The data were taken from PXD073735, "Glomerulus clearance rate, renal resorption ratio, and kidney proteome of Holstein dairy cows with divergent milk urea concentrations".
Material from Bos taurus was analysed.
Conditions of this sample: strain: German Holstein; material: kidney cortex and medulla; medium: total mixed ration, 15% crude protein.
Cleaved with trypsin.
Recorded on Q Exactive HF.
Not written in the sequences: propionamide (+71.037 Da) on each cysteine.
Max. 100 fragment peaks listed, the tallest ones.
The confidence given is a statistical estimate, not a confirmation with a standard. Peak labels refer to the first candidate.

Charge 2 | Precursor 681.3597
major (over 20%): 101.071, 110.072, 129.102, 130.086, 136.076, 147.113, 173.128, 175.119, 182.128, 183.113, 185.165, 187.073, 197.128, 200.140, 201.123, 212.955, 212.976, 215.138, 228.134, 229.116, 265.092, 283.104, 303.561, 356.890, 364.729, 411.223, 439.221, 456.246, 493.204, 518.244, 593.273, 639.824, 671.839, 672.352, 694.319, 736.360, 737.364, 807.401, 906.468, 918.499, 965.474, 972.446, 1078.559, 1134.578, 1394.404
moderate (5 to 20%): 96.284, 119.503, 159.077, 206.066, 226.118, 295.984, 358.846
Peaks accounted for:
147.113  y1 +K
593.273  y5
694.319  y6 +T
807.401  y7 +I
906.468  y8 +V
1134.578  y10 +DI
228.134  b2 +QV
456.246  b4 +DI
129.102  y1-18
130.086  y1-17
439.221  b4-17
101.071  a1
200.140  a2
672.352  p-18^2
Candidate: QVDIVITCTGNK
Chance of being right: 99%
Calculated monoisotopic mass: 1360.7021 Da
Mass error: +2.1 ppm
Source protein: Adenosylhomocysteinase 3 (AHCYL2, A6QLP2)
Residues: 447-458
Order not shown by the fragments: Q1-V2, D3-I4, C8-N11